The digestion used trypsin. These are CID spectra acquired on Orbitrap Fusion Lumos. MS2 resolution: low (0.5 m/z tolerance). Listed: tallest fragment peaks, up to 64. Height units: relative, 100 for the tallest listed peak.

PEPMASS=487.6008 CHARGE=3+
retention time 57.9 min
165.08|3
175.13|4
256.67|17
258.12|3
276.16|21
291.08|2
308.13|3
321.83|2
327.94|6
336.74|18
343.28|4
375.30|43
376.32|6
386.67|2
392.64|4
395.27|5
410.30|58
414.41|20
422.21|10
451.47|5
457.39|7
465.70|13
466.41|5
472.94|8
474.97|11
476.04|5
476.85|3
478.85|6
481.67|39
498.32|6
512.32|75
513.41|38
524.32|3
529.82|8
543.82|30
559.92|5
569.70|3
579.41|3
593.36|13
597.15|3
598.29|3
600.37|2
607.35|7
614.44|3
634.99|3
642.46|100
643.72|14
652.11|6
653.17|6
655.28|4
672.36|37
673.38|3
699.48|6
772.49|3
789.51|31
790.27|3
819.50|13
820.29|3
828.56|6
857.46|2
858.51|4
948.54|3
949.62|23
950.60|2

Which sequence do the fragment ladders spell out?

The precursor m/z of 487.6008 at charge 3+ translates to a neutral mass of 1459.781 Da.

y series, read from the C-terminus, starting from water plus a proton (19.018):
y1 175.13: +156.11 = R
y2 276.16: +101.03 = T
y3 375.30: +99.14 = V
y4 512.32: +137.02 = H
y5 672.36: +160.04 = C(+57.02)
y6 819.50: +147.14 = F
y7 948.54: +129.04 = E
End of the y ladder to MH+: 512.25 = a gap that fits P + W, after taking off the terminal +229.16 (order open)

b series (read from the N-terminus; start 1.007, a proton):
b1 343.28: +342.27 = L/I with the terminal +229.16
b2 414.41: +71.13 = A
b4 642.46: +228.05 = a gap that fits D + L/I, or E + V, or M + P, or N + N (order open)
b5 789.51: +147.05 = F
b6 949.62: +160.11 = C(+57.02)

b 414.41 plus y 948.54 differs from the neutral mass plus two protons by 98.85 = V

Record: peptide (tmt)-IAVEFC(cam)HVTR, matched; mass 1459.781 Da, calculated. The steps do not tell L from I, so the letters chosen there are not shown by the ladders.

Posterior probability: 99%
Ion assignments: y1 175.13 | y4 2+ 256.67 | y2 276.16 | y5 2+ 336.74 | b1 343.28 | y3 375.30 | y3 isotope 376.32 | b5 2+ 395.27 | y6 2+ 410.30 | b2 414.41 | y7 2+ 474.97 | prec-H2O 3+ 481.67 | y4 512.32 | y8 2+ 524.32 | b7 2+ 543.82 | y9 2+ 559.92 | b8 2+ 593.36 | b4 642.46 | b9 2+ 643.72 | y5 672.36 | y5 isotope 673.38 | b5 789.51 | y6 819.50 | y7 948.54 | b6 949.62 | b6 isotope 950.60